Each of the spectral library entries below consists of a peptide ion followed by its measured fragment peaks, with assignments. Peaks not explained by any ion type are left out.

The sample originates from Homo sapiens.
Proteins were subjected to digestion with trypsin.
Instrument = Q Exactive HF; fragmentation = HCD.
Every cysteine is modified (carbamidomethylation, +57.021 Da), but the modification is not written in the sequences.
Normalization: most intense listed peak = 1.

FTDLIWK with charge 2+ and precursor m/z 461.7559
120.081/1.00 F immonium
129.102/0.35 y1-H2O
130.086/0.29 y1-NH3
147.113/0.42 y1
159.092/0.09 W immonium
221.128/0.15 a2
249.124/0.05 b2
330.165/0.07 internal-TDL
333.192/0.25 y2
342.204/0.06 internal-DLI
674.387/0.12 y5
775.435/0.15 y6
Posterior probability: 98%